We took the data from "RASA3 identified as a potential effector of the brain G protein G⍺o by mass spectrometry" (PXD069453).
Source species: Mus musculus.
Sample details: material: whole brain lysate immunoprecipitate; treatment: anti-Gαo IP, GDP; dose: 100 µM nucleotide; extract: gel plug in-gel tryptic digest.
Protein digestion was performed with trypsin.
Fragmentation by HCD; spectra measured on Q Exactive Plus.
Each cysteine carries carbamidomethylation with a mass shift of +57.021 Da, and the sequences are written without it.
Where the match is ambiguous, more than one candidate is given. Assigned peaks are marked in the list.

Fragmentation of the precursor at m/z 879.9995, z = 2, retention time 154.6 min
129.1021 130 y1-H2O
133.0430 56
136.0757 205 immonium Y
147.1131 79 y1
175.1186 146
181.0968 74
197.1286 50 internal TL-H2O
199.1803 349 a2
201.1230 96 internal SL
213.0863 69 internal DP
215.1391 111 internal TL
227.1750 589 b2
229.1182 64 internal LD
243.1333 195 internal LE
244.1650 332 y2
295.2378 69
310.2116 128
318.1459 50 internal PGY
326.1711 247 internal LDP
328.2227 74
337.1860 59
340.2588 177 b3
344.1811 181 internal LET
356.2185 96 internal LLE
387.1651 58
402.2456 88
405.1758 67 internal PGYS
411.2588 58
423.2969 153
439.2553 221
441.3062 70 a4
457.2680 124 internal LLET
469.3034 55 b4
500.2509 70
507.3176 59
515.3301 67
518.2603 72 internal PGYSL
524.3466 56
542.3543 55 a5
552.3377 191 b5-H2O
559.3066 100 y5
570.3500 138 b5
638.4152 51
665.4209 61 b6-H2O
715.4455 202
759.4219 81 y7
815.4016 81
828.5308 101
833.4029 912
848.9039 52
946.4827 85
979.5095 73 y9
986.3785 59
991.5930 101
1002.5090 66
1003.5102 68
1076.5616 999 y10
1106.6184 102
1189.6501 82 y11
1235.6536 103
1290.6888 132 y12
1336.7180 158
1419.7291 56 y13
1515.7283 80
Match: LLLETLPGYSLSLDPK (0.99)
Mass error: +1.7 ppm; Explained intensity: 60%; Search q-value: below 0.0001; Taxon: Mus musculus; Precursor neutral mass: 1757.984 Da